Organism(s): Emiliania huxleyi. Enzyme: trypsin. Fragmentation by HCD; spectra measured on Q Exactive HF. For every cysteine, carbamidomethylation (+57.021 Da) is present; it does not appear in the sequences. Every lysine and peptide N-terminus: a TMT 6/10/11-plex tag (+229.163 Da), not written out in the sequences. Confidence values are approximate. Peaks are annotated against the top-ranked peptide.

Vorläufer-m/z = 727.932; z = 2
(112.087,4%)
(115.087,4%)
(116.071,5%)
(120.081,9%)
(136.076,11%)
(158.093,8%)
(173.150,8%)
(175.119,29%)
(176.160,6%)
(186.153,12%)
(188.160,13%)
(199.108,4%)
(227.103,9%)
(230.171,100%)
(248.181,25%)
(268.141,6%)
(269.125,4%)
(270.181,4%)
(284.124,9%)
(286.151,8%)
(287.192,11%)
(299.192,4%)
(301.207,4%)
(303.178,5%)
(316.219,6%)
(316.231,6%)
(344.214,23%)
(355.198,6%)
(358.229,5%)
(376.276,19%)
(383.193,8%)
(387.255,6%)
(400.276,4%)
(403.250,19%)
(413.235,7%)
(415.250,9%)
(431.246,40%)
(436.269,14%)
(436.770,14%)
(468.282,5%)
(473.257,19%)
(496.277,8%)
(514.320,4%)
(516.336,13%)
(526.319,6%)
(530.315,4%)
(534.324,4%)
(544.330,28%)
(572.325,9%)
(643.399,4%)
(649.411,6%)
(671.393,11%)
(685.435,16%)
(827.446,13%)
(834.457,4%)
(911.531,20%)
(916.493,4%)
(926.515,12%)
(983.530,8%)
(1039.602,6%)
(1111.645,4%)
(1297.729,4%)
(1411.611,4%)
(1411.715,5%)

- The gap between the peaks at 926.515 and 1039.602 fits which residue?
  The gap amounts to 113.087; the matching residue is leucine or isoleucine (L/I) at residue mass 113.084.

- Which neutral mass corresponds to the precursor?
  Mass (neutral) 1453.849 Da, computed as (m/z − 1.00728) × 2.

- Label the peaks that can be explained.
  {"175.119": "y1 +R", "303.178": "y2 +Q", "685.435": "y6", "911.531": "y8 +PE", "1111.645": "y10 +SL", "344.214": "b1 +N", "431.246": "b2 +S", "544.330": "b3 +L", "827.446": "b6 +PEG", "926.515": "b7 +V", "1039.602": "b8 +L", "158.093": "y1-17", "286.151": "y2-17", "413.235": "b2-18", "526.319": "b3-18", "316.219": "a1", "403.250": "a2", "516.336": "a3", "270.181": "int(GVL)", "284.124": "int(PEG)", "383.193": "int(PEGV)", "496.277": "int(PEGVL)", "112.087": "imm(R-17)", "230.171": "tag ion"}

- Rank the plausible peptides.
  NSLPEGVLIQR (firm, 99%)
Probable second peptide in the scan: GADVVYAFQTR, charge 2, m/z 728.40; its peaks: b2 358.229, b3 473.257, b4 572.325, b5 671.393, b6 834.457, y8 983.530